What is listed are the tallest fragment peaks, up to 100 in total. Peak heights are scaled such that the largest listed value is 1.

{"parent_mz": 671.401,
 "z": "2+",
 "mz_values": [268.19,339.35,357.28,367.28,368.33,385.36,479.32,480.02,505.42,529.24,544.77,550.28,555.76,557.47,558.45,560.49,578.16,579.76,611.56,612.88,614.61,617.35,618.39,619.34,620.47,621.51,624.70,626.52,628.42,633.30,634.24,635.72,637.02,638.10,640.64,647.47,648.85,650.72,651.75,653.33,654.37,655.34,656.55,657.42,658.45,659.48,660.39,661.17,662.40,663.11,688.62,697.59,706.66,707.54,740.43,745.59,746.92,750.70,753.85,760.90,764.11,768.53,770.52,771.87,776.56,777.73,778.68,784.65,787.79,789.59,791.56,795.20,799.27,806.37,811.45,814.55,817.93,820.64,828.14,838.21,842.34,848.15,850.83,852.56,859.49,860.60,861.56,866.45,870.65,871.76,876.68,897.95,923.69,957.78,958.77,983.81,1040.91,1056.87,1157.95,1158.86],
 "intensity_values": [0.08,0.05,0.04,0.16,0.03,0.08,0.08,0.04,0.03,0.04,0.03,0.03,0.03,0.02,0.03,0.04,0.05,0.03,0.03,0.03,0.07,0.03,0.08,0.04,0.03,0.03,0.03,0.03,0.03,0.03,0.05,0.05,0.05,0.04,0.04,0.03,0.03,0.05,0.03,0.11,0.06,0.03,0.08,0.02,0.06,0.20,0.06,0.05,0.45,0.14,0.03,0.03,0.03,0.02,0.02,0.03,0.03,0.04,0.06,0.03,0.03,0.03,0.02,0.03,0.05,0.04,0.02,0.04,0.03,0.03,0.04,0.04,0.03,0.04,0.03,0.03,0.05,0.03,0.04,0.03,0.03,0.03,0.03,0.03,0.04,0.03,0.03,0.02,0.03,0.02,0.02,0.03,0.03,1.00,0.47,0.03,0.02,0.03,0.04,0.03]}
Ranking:
* LATVPAMTVVALR	0.99
PTMs: none | Chemical formula: C60H108N16O16S | Calculated mass: 1340.7850 Da | Bond coverage: 4 of 12 | Protein: Large ribosomal subunit protein uL15/eL18 domain-containing protein (SELMODRAFT_267976, D8RZ48) | Location: 91-103 | Observed mass: 1340.787 Da
Assigned peaks:
b3-18: 268.19
b4-18: 367.28
b4-18 M+1: 368.33
b4: 385.36
y9^2: 479.32
y5: 557.47
y6: 658.45
parent-18^2: 662.40
y7: 789.59
y9: 957.78
y9 M+1: 958.77

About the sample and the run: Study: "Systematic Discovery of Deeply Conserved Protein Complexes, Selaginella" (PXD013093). The biological source of the sample is Selaginella moellendorffii. Enzyme: trypsin. Instrument: Orbitrap Fusion Lumos. Fragment masses are of low resolution, good to about 0.5 m/z.